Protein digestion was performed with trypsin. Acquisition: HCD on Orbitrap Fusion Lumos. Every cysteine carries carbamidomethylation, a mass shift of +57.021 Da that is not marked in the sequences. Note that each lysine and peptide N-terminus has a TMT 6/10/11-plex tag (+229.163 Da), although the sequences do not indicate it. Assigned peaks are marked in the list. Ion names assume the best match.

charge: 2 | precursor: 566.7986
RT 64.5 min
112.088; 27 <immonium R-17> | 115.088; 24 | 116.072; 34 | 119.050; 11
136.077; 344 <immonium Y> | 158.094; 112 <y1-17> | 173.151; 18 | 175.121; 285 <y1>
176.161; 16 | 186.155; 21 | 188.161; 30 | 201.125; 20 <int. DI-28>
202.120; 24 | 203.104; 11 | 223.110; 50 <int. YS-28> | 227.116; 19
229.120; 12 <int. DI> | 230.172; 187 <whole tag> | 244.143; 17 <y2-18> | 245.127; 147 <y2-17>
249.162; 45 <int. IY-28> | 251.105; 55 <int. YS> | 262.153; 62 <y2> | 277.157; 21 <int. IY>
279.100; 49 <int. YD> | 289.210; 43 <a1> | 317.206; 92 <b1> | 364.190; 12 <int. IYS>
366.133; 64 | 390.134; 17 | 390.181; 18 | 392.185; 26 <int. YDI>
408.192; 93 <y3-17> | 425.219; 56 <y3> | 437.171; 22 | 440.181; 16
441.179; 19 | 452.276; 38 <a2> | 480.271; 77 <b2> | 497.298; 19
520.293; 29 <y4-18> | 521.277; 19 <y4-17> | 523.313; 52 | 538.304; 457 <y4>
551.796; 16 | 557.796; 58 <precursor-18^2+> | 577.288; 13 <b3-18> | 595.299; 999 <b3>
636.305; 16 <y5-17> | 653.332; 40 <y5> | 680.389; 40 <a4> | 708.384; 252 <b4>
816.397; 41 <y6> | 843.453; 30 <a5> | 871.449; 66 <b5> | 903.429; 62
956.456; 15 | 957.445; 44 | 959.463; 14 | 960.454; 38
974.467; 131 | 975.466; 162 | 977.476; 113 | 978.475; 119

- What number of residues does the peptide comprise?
  7 residues long.

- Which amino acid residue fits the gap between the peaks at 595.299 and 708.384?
  The difference is 113.085, which corresponds to leucine or isoleucine (L/I), residue mass 113.084.

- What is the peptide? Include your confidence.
  * SYDIYSR	secure, 99%

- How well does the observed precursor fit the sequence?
  The theoretical value, m/z 566.7954, yields a relative error of +5.6 ppm.

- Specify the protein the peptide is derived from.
  ATP-dependent Clp protease proteolytic subunit 2 (clpP2, Q24S49), residues 18 to 24.

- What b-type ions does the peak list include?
  b1, b2, b3, b4 and b5.